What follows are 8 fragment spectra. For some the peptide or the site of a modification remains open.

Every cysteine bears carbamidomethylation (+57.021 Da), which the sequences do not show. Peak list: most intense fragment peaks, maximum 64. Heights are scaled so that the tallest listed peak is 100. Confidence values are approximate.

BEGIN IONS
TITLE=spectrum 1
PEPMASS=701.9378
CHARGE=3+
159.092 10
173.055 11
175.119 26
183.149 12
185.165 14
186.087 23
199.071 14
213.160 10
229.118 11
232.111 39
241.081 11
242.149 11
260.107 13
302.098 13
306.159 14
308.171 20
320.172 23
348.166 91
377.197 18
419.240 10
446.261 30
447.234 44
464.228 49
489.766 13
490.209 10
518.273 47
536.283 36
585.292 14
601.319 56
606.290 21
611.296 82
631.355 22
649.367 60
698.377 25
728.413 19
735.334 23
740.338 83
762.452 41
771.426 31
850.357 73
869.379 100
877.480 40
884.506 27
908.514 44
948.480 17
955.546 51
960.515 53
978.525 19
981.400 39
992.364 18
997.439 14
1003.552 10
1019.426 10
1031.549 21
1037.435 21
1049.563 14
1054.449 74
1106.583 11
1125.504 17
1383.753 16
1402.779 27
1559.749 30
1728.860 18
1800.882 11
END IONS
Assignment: MTAEEWEDMMDECPTTK
Estimated probability: 90%
Other possibilities: -
Protein: EF-hand domain-containing protein (NEMVEDRAFT_v1g184228, A7S0P5)
Neutral mass: 2102.792 Da
Peak identities: y4 446.26 | y5 +C 606.29 | y6 +E 735.33 | y7 +D 850.36 | y8 +M 981.40 | b8 992.36 | Imm-W 159.09

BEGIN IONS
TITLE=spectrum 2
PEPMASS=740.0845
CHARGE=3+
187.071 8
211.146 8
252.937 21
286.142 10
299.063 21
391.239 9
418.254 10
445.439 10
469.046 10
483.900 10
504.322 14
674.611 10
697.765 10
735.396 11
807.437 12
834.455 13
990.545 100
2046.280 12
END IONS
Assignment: EGVVYIPLMLLGVVCAIMLK
Estimated probability: 90%
Other possibilities: -
Protein: Aldehyde dehydrogenase domain-containing protein (NEMVEDRAFT_v1g170078, A7SFM8)
Neutral mass: 2217.232 Da
Peak identities: y3 +MLK 391.24 | y4 +I 504.32 | y6 +CA 735.40 | y7 +V 834.46 | y9 +GV 990.55 | b2 +EG 187.07 | b3 +V 286.14 | internal IP 211.15

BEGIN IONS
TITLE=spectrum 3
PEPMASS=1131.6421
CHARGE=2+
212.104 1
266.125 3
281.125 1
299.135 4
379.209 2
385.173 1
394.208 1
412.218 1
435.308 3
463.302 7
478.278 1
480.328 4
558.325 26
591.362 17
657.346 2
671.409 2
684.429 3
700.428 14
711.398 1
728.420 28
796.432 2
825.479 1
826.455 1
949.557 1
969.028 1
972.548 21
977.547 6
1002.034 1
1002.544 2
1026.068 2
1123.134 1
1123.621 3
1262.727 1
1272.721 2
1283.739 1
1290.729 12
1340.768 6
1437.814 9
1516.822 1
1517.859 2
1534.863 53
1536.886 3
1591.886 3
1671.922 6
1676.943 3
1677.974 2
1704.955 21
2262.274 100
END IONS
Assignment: VILHQHPPGPTIPGFLPNSLK
Estimated probability: 99%
Other possibilities: -
Protein: Failed axon connections homolog (NEMVEDRAFT_v1g98829, A7RZI7)
Neutral mass: 2261.270 Da
Peak identities: y5 558.33 | y6 +L 671.41 | y9 +PGF 972.55 | y12 +PTI 1283.74 | y13 +G 1340.77 | y14 +P 1437.81 | y15 +P 1534.86 | y16 +H 1671.92 | y18++ +HQ 969.03 | b4 463.30 | b5 +Q 591.36 | b6 +H 728.42 | b7 +P 825.48 | b12 1290.73 | b15 +PGF 1591.89 | b15++ 796.43 | b16 +L 1704.96 | b19++ +PNS 1002.03 | b6-NH3 711.40 | b12-H2O 1272.72 | a4 435.31 | a6 700.43 | precursor-NH3++ 1123.13 | precursor 2262.27 | internal PN 212.10 | internal HQ 266.13 | internal PNS-H2O 281.13 | internal PNS 299.14 | internal LHQ 379.21 | internal LPNS 412.22 | b19++ M+1 1002.54

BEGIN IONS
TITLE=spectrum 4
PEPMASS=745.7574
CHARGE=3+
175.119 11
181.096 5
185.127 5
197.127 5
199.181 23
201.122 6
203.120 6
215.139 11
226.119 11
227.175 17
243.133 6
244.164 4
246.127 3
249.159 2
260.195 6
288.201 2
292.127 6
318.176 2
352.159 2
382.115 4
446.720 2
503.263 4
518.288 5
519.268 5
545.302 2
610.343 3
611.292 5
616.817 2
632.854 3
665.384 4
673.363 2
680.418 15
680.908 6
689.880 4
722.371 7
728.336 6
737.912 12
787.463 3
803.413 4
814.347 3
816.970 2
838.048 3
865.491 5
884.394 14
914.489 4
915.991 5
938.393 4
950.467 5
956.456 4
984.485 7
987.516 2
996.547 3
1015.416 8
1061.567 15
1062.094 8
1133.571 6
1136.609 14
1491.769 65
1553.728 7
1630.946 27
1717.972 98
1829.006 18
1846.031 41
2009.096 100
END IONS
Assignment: ILYQSGVDFLGRPVVVFVAR
Estimated probability: 90%
Other possibilities: -
Protein: Protein GDAP2 homolog (gdap2, A7T167)
Neutral mass: 2234.250 Da
Peak identities: y1 +R 175.12 | y12++ 680.42 | y14++ +VD 787.46 | y15 +G 1630.95 | y16 +S 1717.97 | y17 +Q 1846.03 | y18 +Y 2009.10 | b2 +IL 227.18 | y17-NH3 1829.01 | y18-NH3++ 996.55 | a2 199.18 | internal PV 197.13 | internal YQ 292.13

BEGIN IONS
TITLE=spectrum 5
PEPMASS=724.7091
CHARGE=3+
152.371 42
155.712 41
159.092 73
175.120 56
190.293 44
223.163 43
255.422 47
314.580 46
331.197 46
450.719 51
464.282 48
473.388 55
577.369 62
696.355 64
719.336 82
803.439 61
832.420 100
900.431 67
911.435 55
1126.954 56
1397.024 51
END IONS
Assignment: DPDISTSLAVLDLIDCISPK
Estimated probability: 60%
Other possibilities: -
Neutral mass: 2171.105 Da
Peak identities: y3 +SPK 331.20 | y6 +DCI 719.34 | y7 +I 832.42 | b9 900.43

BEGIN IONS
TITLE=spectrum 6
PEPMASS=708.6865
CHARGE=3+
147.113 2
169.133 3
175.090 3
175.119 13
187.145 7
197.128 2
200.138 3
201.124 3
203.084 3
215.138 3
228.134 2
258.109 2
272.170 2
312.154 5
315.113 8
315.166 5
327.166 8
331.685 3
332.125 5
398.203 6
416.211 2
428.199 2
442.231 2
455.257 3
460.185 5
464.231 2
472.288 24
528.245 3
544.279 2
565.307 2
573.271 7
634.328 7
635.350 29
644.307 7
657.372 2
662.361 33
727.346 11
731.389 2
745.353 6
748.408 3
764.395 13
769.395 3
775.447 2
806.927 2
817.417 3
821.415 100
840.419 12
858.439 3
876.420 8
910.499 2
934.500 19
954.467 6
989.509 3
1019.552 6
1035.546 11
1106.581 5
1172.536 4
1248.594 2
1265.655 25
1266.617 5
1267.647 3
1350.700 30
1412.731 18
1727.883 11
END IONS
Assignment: MAEQLATLCATLGEYPSIR
Estimated probability: 99%
Other possibilities: -
Protein: Syntaxin binding protein 1 (NEMVEDRAFT_v1g98056, A7RYS1)
Neutral mass: 2123.038 Da
Peak identities: y1 +R 175.12 | y4 +PSI 472.29 | y5 +Y 635.35 | y6 +E 764.40 | y7 +G 821.42 | y8 +L 934.50 | y9 +T 1035.55 | y10 +A 1106.58 | y11 +C 1266.62 | b2 +MA 203.08 | b3 +E 332.13 | b4 +Q 460.19 | b5 +L 573.27 | b6 +A 644.31 | b7 +T 745.35 | b8 +L 858.44 | y4-NH3 455.26 | y4-NH3++ 228.13 | y11-H2O 1248.59 | b7-H2O 727.35 | b8-H2O 840.42 | b11-H2O 1172.54 | a2 175.09 | internal TL-CO 187.15 | internal TL-H2O 197.13 | internal SI 201.12 | internal TL 215.14 | internal EQ 258.11 | internal AEQL 442.23

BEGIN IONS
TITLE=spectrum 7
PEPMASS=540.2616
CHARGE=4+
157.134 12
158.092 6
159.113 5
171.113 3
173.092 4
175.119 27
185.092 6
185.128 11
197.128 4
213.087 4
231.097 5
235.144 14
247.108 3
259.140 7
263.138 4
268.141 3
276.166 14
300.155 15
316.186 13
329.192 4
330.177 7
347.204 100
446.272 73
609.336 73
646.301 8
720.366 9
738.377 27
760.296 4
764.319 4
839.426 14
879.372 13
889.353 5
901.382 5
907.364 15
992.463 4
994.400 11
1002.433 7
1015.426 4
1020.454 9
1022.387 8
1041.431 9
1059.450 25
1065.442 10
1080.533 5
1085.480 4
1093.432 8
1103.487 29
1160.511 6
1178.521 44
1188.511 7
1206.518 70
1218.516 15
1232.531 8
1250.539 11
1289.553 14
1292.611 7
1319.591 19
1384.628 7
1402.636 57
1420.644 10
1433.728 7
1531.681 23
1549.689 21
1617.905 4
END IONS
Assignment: IADPDHDHTGFLTEYVATR
Estimated probability: 99%
Other possibilities: -
Protein: Mitogen-activated protein kinase (NEMVEDRAFT_v1g116697, A7SFQ0)
Neutral mass: 2157.017 Da
Peak identities: y1 +R 175.12 | y2 +T 276.17 | y3 +A 347.20 | y4 +V 446.27 | y5 +Y 609.34 | y6 +E 738.38 | y7 +T 839.43 | b2 +IA 185.13 | b3 +D 300.16 | b7 764.32 | b8 +H 901.38 | b9 +T 1002.43 | b10 +G 1059.45 | b11 +F 1206.52 | b12 +L 1319.59 | b13 +T 1420.64 | b14 +E 1549.69 | b18++ 992.46 | y1-NH3 158.09 | y2-NH3 259.14 | y3-H2O 329.19 | y3-NH3 330.18 | y6-H2O 720.37 | b10-H2O 1041.43 | b11-H2O 1188.51 | b13-H2O 1402.64 | b14-H2O 1531.68 | a2 157.13 | a11 1178.52 | internal VA 171.11 | internal AT 173.09 | internal DP-CO 185.09 | internal DP 213.09 | internal TE 231.10 | internal YV-CO 235.14 | internal YV 263.14

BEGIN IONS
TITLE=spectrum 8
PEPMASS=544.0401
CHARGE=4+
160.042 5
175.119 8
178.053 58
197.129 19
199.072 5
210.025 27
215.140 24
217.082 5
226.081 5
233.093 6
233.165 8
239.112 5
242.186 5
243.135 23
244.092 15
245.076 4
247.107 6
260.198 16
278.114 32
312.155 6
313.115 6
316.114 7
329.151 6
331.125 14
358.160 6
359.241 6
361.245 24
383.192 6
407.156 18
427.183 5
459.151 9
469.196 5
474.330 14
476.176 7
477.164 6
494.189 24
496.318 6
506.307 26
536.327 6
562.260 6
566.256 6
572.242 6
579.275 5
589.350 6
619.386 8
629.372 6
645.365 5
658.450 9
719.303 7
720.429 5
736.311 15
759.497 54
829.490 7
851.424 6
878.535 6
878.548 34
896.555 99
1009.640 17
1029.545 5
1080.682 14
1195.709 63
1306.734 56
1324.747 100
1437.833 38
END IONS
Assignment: YNESLELEDAIHTAILTLK
Estimated probability: 99%
Other possibilities: -
Protein: Proteasome subunit alpha type (NEMVEDRAFT_v1g165493, A7S263)
Neutral mass: 2172.131 Da
Peak identities: y2 +LK 260.20 | y3 +T 361.25 | y4 +L 474.33 | y6 +AI 658.45 | y7 +T 759.50 | y8 +H 896.56 | y9 +I 1009.64 | y10 +A 1080.68 | y11 +D 1195.71 | y12 +E 1324.75 | y13 +L 1437.83 | b2 +YN 278.11 | b3 +E 407.16 | b4 +S 494.19 | b6 +LE 736.31 | y2-H2O 242.19 | y8-H2O 878.55 | y9-H2O++ 496.32 | y11-H2O++ 589.35 | y12-H2O 1306.73 | b4-H2O 476.18 | b4-NH3 477.16 | internal LT-H2O 197.13 | internal ES-H2O 199.07 | internal LT 215.14 | internal ES 217.08 | internal NE-H2O 226.08 | internal HT 239.11 | internal LE 243.14 | internal NE 244.09 | internal ED 245.08 | internal NES-H2O 313.12 | internal EDA 316.11 | internal NES 331.13 | internal LED 358.16

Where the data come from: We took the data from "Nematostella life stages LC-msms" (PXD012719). Organism of origin: Nematostella vectensis. Proteolysis: trypsin. The spectra were recorded on Q Exactive. The peak lists were processed by MaxQuant, which moves fragments of known charge to their 1+ m/z.